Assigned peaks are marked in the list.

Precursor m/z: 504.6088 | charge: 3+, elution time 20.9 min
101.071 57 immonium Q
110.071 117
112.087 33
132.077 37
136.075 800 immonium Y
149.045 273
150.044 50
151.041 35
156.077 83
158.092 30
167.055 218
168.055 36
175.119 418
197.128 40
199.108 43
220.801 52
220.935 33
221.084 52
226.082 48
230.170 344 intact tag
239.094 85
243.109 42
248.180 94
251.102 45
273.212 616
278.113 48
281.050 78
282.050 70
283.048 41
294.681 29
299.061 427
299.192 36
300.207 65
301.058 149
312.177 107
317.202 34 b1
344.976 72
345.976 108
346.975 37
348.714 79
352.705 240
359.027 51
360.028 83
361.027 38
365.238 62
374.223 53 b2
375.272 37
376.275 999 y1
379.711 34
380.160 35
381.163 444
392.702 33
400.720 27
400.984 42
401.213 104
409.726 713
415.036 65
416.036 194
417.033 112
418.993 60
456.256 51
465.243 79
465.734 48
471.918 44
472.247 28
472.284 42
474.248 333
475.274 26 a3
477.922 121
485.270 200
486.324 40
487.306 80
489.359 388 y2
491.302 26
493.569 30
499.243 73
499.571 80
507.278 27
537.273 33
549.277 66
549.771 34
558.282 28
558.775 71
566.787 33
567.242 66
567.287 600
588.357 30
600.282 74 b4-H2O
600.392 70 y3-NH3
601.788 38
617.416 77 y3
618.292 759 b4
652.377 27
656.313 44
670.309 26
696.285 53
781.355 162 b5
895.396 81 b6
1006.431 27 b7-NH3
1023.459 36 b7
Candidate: (+229.16)-SGEDYNQLK(+229.16)
Confidence: near certain
Could also be: nothing close
PTMs: a TMT 6/10/11-plex tag on the N-terminus and a TMT 6/10/11-plex tag on K9 | Chemical formula: C60[13C]8H108N14[15N]2O22 | Precursor error: +0.8 ppm | Cleavages seen: 7 of 8 | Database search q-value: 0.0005 | Protein match: Trigger factor (tig, A0A6P1ZGE1) | Location: 386-394 | Residues the ladder does not order: E3-D4

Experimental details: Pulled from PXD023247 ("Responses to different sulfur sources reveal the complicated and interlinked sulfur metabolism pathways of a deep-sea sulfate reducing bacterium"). The analysed material came from Oceanidesulfovibrio marinus. Experimental condition: run type: fraction series; strain: CS1; material: cells. The proteins were cleaved with trypsin. Peptides were fragmented with HCD and the spectra were recorded on Q Exactive Plus.